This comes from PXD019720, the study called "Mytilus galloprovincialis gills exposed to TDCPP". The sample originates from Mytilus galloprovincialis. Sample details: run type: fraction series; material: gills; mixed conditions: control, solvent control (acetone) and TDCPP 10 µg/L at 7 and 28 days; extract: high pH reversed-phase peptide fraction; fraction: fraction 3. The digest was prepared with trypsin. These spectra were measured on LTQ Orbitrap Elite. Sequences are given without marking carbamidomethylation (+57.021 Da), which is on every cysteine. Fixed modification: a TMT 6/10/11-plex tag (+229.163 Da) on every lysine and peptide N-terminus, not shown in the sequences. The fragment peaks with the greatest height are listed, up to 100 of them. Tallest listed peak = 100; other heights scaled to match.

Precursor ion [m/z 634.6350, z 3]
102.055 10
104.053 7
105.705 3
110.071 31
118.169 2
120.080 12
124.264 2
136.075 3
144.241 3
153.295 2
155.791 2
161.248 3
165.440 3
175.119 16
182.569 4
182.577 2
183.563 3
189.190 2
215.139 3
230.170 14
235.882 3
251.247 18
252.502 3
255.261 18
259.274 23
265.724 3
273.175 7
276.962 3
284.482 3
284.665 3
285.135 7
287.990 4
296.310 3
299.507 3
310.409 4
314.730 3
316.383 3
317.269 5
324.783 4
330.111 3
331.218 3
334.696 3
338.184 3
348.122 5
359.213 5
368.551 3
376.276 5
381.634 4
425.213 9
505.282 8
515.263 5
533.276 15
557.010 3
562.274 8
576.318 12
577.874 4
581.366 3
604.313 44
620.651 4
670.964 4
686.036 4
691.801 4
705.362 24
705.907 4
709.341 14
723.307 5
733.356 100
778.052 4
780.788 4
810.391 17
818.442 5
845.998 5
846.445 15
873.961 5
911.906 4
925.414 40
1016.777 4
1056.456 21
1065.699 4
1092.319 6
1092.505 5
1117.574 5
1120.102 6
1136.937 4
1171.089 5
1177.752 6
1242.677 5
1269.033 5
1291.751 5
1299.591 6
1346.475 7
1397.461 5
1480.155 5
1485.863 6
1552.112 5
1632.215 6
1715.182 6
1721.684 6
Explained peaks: 175.119 = y1; 338.184 = y2; 425.213 = y3; 562.274 = y4; 709.341 = y5; 810.391 = y6; 925.414 = y7; 1056.456 = y8; 359.213 = b1; 533.276 = b3; 604.313 = b4; 733.356 = b5; 846.445 = b6; 1092.505 = b8; 515.263 = b3-H2O; 331.218 = a1; 505.282 = a3; 576.318 = a4; 705.362 = a5; 818.442 = a6; 285.135 = internal FH; 330.111 = internal MDT-H2O; 348.122 = internal MDT; 102.055 = imm. E; 104.053 = imm. M; 110.071 = imm. H; 120.080 = imm. F; 136.075 = imm. Y; 230.170 = cleaved tag
Proposed peptide: ESSAEIMDTFHSYR
Confidence in the match: 99%
Molecular formula: C79[13C]4H125N20[15N]O28S | Error: +0.2 ppm | Neutral mass: 1900.883 Da